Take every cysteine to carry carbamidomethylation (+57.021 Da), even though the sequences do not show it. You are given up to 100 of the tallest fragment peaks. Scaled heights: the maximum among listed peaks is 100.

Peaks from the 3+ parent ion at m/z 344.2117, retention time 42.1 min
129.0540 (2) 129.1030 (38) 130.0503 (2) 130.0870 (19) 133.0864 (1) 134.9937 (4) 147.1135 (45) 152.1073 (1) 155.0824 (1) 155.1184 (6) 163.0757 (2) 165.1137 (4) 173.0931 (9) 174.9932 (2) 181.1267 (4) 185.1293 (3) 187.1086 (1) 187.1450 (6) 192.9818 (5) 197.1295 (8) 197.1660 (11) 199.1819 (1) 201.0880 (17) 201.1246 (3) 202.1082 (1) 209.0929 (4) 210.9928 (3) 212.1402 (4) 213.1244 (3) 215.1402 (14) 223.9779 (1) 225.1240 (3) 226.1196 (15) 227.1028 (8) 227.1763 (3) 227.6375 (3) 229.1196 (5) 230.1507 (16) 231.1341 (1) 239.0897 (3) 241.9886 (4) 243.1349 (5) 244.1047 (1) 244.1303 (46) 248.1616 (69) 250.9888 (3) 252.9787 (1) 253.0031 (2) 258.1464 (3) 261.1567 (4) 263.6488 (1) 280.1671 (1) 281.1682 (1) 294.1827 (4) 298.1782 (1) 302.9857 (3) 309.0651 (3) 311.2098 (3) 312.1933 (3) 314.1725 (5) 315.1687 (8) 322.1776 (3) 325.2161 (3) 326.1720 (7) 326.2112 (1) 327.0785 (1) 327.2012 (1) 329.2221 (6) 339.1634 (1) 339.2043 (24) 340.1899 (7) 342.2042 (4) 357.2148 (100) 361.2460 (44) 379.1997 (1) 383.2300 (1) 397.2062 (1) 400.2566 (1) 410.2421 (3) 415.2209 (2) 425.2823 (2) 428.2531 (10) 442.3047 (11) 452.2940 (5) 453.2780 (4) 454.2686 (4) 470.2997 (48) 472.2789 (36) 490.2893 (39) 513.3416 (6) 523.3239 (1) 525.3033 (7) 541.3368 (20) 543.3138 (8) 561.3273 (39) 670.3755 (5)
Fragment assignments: y1 (147.11), y2 (248.16), y3 (361.25), y3++ (181.13), y4 (490.29), y5 (561.33), y5++ (281.17), b2 (244.13), b3 (357.21), b4 (470.30), b5 (541.34), b6 (670.38), y1-H2O (129.10), y1-NH3 (130.09), y2-H2O (230.15), y2-NH3 (231.13), y4-H2O (472.28), y5-H2O (543.31), b2-H2O (226.12), b2-NH3 (227.10), b3-H2O (339.20), b3-NH3 (340.19), b5-H2O (523.32), b7-H2O++ (383.23), a3 (329.22), a4 (442.30), a5 (513.34), internal AE-CO (173.09), internal LA (185.13), internal LT-CO (187.15), internal LT-H2O (197.13), internal IL-CO (199.18), internal AE (201.09), internal DI-CO (201.12), internal LT (215.14), internal EL-H2O (225.12), internal IL (227.18), internal DI (229.12), internal EL (243.13), internal LAE (314.17), internal DIL (342.20), internal AELT (415.22)
Suggested sequence: KDILAELTK
Confidence in the match: confident
Competing matches: none close
Chemical formula: C46H83N11O15 | Precursor error: +6.1 ppm | Intensity explained: 82% | Cleavages seen: 7 of 8 | Protein: E3 ubiquitin-protein ligase RNF123 (RNF123, Q5XPI4) | Residues: 798-806

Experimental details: Sample source (organism): Homo sapiens. The protein sample was treated with trypsin for digestion. The fragmentation method was HCD.